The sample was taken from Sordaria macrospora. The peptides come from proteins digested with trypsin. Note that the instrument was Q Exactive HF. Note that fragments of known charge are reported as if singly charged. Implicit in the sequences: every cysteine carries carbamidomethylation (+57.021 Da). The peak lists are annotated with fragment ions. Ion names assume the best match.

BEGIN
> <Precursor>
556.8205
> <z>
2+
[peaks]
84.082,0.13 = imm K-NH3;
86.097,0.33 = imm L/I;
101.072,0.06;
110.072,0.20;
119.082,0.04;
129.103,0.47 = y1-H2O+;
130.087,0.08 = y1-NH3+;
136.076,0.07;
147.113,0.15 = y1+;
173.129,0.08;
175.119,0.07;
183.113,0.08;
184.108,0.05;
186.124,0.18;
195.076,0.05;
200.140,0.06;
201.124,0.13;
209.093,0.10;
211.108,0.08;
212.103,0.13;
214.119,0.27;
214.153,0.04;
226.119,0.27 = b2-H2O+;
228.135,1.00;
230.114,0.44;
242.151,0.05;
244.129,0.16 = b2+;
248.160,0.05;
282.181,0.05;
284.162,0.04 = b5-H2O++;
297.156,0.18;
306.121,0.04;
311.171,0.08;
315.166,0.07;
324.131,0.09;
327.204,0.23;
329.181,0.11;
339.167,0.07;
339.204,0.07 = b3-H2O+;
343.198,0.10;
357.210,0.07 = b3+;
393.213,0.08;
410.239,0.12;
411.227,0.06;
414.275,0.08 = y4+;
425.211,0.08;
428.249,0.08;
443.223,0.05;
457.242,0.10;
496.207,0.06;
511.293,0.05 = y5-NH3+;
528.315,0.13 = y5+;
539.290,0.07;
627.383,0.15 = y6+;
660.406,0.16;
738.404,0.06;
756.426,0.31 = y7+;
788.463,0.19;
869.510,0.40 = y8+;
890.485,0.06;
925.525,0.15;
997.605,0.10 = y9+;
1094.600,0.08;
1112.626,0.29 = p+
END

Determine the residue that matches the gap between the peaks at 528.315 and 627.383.
A gap of 99.068 fits valine (V), residue mass 99.068.

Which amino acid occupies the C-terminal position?
Lysine, K.

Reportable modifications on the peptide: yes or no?
No, none.

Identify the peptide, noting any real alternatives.
DKLEVNGPIK (0.99)